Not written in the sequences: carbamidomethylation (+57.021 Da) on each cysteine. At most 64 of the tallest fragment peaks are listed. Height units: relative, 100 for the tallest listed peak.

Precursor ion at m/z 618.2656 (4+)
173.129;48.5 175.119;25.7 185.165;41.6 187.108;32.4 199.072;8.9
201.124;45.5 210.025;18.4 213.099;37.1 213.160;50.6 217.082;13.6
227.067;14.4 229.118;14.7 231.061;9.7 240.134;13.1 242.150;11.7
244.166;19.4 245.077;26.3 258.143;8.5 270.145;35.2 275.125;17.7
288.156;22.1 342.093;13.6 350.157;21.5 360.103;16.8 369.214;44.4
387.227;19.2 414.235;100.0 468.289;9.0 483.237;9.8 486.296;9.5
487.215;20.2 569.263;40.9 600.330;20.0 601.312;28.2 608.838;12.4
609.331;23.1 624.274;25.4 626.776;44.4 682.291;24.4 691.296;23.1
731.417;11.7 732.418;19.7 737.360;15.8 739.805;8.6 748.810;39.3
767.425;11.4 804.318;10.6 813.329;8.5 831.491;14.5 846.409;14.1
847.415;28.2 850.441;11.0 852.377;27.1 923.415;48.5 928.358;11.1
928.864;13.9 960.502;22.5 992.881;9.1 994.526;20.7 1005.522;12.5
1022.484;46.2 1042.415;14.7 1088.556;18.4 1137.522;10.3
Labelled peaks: b2 (187.108); y2 (213.099); b3-H2O (270.145); b3 (288.156); internal EDD-H2O (342.093); y3 (350.157); internal EDD (360.103); b4-H2O (369.214); b4 (387.227); y8(2+) (483.237); b5 (486.296); y4 (487.215); y10(2+) (569.263); y5 (624.274); y11(2+) (626.776); y12-H2O(2+) (682.291); y12(2+) (691.296); y6 (737.360); y13-H2O(2+) (739.805); y13(2+) (748.810); y14-H2O(2+) (804.318); y14(2+) (813.329); y7 (850.441); y16(2+) (928.358); y16(2+)+i (928.864); y17(2+) (992.881); y18(2+) (1042.415); y10 (1137.522)
First choice: SVTVVEDDEDEDGDDLLHHHHG
Match probability: 0.99
Modified residues: none
Elemental formula: C101H148N30O43
Calculated mass: 2469.0317 Da
Mass error: +0.7 ppm
Bond coverage: 17 of 21
Order not shown by the fragments: S1-V2, G13-D14, H21-G22

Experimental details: The sample was sourced from Homo sapiens. Sample conditions: material: lung tissue; clinical group: lung adenocarcinoma tumor; method: nanoLC-MS/MS, Q Exactive Plus, data-dependent, label-free. Precursor fragmentation: HCD.